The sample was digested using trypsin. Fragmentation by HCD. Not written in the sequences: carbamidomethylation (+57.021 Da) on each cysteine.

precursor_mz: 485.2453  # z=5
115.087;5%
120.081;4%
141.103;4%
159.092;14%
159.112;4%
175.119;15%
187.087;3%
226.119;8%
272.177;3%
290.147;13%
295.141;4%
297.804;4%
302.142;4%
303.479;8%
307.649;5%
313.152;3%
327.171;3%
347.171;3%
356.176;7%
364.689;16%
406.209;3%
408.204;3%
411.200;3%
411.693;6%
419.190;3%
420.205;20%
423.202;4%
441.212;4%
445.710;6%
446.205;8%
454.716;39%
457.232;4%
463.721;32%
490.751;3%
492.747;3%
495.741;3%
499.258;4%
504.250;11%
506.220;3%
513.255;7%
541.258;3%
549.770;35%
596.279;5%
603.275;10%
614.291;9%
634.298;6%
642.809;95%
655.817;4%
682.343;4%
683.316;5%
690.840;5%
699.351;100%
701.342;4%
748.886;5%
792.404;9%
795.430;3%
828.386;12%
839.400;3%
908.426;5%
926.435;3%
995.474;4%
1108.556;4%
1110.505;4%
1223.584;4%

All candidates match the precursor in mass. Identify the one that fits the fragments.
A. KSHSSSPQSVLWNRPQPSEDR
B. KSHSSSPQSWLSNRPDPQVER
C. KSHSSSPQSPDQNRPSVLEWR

Best fit: A
Matched fragment ions of the b and y series: 21 for A, 10 for B and 10 for C.

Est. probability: 99%
What each peak is:
159.092	imm(W)
175.119	y1
226.119	int(PQ)
290.147	y2
295.141	int(SPQ-H2O)
302.142	y5^2
307.649	b6^2
313.152	int(SPQ)
347.171	b7-H2O^2
356.176	b7^2
411.200	b8-H2O^2
411.693	b8-NH3^2
419.190	y3
420.205	b8^2
423.202	b4-NH3
454.716	b9-H2O^2
457.232	int(WNR)
463.721	b9^2
492.747	y8^2
504.250	b10-H2O^2
506.220	y4
513.255	b10^2
541.258	y9-NH3^2
549.770	y9^2
596.279	b6-H2O
603.275	y5
614.291	b6
634.298	y10-NH3^2
642.809	y10^2
690.840	y11-NH3^2
699.351	y11^2
748.886	y12^2
792.404	y13^2
828.386	y7
839.400	b8
908.426	b9-H2O
926.435	b9